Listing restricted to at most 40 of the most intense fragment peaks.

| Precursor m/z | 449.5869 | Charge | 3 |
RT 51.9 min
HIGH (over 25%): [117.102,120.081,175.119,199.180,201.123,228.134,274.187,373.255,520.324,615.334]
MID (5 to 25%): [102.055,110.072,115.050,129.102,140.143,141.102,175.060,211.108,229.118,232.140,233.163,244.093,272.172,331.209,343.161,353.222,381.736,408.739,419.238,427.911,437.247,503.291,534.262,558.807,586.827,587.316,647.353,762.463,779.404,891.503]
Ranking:
1. VQDLEK(gg)FVVR: 99%
Formula: C60H99N17O18 | Backbone bonds with an ion: 8 of 9 | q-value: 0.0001 | Source protein: E3 ubiquitin-protein ligase RFWD3 (Rfwd3, Q8CIK8) | Location: 398-407 | Stretches of unproven order: V1-Q2
Peak labels: 102.055 = immonium E | 120.081 = immonium F | 175.119 = y1+ | 201.123 = int(DL-CO) | 211.108 = b2-NH3+ | 228.134 = b2+ | 229.118 = int(DL) | 244.093 = int(QD) | 274.187 = y2+ | 343.161 = b3+ | 373.255 = y3+ | 381.736 = y5++ | 437.247 = y6-H2O++ | 520.324 = y4+ | 615.334 = y9-H2O++ | 762.463 = y5+ | 891.503 = y6+

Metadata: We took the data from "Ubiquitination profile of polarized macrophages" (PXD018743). Origin (species): Mus musculus. Recorded for this sample: material: macrophages; treatment: interleukin-4; extract: K-ε-GG ubiquitin remnant peptide enrichment. The protein sample was treated with trypsin for digestion. Recorded with HCD fragmentation (instrument: Q Exactive).